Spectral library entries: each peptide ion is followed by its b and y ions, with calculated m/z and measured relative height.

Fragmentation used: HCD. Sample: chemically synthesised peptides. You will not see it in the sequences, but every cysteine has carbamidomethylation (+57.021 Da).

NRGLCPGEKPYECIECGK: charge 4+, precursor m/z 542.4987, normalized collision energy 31
147.113 7 y1
204.134 12 y2
221.132 11 b4++
247.107 1 y4++
271.151 3 b2
301.147 34 b5++
303.649 2 y5++
328.173 4 b3
349.674 5 b6++
364.165 28 y3
378.185 5 b7++
383.665 5 y6++
441.257 40 b4
467.891 1 b12+++
493.208 41 y4
506.753 1 b9++
522.902 43 y13+++
555.280 2 b10++
576.246 2 y14+++
578.244 6 y9++
601.287 46 b5
606.292 22 y5
636.811 8 b11++
642.292 12 y10++
701.333 15 b12++
706.813 3 y11++
735.324 21 y12++
755.362 2 b7
766.322 21 y6
781.348 8 b13++
783.850 100 y13++
884.404 7 b8
895.365 4 y7
1012.499 2 b9
1058.428 2 y8
1155.481 33 y9
1283.576 1 y10

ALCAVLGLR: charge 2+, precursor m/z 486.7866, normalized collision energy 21
175.119 5 y1
185.128 28 b2
288.203 3 y2
345.159 30 b3
345.224 33 y3
394.726 100 y7++
416.196 14 b4
451.268 11 y8++
458.309 37 y4
515.265 17 b5
557.377 29 y5
628.414 48 y6
685.370 2 b7
788.445 75 y7
798.454 2 b8
901.529 1 y8

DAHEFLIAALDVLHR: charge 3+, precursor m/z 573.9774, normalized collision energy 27
175.119 12 y1
262.669 10 y4++
312.178 21 y2
320.182 8 y5++
324.130 13 b3
376.724 29 y6++
412.243 17 y7++
413.708 10 b7++
425.262 31 y3
447.761 23 y8++
449.227 27 b8++
453.173 11 b4
484.745 25 b9++
524.330 33 y4
541.287 5 b10++
600.241 10 b5
634.380 4 y11++
639.357 100 y5
648.335 5 b12++
698.901 16 y12++
713.325 62 b6
752.441 45 y6
767.430 7 y13++
823.478 37 y7
826.409 39 b7
894.516 33 y8
897.446 46 b8
968.484 37 b9
1196.595 10 b11

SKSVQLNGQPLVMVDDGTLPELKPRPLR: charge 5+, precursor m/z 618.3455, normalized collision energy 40
175.119 36 y1
216.134 17 b2
271.182 2 y4++
288.203 5 y2
303.166 5 b3
319.708 2 y5++
369.233 12 y9+++
383.756 3 y6++
385.256 9 y3
402.235 6 b4
407.725 2 b8++
440.298 18 y7++
504.819 8 y8++
530.293 12 b5
553.346 100 y9++
609.888 18 y10++
626.356 2 b12++
638.410 7 y5
643.377 8 b6
660.411 6 y11++
688.922 50 y12++
746.436 22 y13++
757.420 3 b7
803.949 31 y14++
814.442 5 b8
853.476 17 y23+++
853.483 17 y15++
919.004 13 y16++
942.500 6 b9
968.538 11 y17++
1105.684 8 y9

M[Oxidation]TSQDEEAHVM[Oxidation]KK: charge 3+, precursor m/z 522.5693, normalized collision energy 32
147.113 14 y1
249.090 28 b2
275.208 6 y2
365.207 11 y6++
422.243 8 y3
429.729 11 y7++
494.250 29 y8++
521.312 13 y4
551.763 62 y9++
615.793 12 y10++
658.370 22 y5
659.309 100 y11++
709.833 24 y12++
729.408 10 y6

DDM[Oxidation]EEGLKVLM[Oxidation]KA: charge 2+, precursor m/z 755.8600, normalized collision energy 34
218.150 100 y2
231.061 35 b2
365.185 46 y3
378.097 89 b3
478.269 34 y4
502.794 4 y9++
507.139 26 b4
567.315 3 y10++
577.338 25 y5
636.182 9 b5
640.833 15 y11++
693.203 16 b6
698.347 5 y12++
705.433 32 y6
806.287 17 b7
818.517 8 y7
875.538 35 y8
1004.581 21 y9
1033.451 19 b9
1133.623 13 y10
1146.535 12 b10
1293.570 2 b11

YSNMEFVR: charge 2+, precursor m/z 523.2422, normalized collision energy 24
175.119 16 y1
251.103 64 b2
274.187 9 y2
341.173 2 y5++
365.146 24 b3
398.195 13 y6++
421.256 33 y3
441.711 4 y7++
496.186 4 b4
550.298 60 y4
625.229 3 b5
681.339 39 y5
772.297 1 b6
795.382 100 y6
871.365 1 b7
882.414 68 y7

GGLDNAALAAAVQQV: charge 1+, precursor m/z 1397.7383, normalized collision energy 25
228.134 2 b3
246.145 4 y2
374.203 14 y3
473.272 5 y4
528.241 6 b6
544.309 6 y5
599.278 13 b7
615.346 16 y6
686.383 26 y7
712.362 20 b8
783.400 49 b9
799.467 19 y8
854.437 72 b10
870.504 9 y9
925.474 99 b11
941.541 2 y10
1024.542 100 b12
1152.601 42 b13
1280.659 38 b14